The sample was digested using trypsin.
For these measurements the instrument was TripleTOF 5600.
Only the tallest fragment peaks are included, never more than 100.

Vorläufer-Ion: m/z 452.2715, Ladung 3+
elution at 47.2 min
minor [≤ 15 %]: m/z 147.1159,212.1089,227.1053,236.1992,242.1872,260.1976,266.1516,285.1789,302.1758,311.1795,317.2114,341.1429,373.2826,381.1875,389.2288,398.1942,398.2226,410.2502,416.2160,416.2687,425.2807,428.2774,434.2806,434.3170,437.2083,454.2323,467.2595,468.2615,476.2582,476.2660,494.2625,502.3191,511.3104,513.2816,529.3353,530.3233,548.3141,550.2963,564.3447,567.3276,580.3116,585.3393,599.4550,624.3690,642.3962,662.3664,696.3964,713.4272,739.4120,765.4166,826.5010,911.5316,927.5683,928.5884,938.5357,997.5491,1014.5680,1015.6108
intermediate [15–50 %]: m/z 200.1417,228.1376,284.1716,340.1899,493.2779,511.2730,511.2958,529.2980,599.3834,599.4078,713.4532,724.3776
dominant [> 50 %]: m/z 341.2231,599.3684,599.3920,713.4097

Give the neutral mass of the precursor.
1353.793 Da = 3 × (m/z − 1.00728).

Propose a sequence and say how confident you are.
NILSTINPELLK - secure

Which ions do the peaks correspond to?
341.2231 [b3], 200.1417 [a2], 340.1899 [internal PEL], 511.2958 [b5-H2O], 228.1376 [b2], 529.2980 [b5], 599.3834 [y5], 373.2826 [y3], 502.3191 [y4], 713.4272 [y6], 826.5010 [y7], 927.5683 [y8], 454.2323 [internal INPE], 642.3962 [b6], 624.3690 [b6-H2O], 410.2502 [b4-H2O], 696.3964 [y6-NH3], 147.1159 [y1], 564.3447 [y10++], 260.1976 [y2], 416.2160 [internal STIN], 1014.5680 [y9], 242.1872 [y2-H2O], 302.1758 [internal LST], 739.4120 [b7-NH3], 997.5491 [y9-NH3]

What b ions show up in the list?
b2, b3, b5 and b6.

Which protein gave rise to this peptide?
ATP synthase subunit alpha, mitochondrial (ATPA, P05494, Zea mays), residues 470 to 481; the same sequence is also encoded elsewhere (other genes: 2).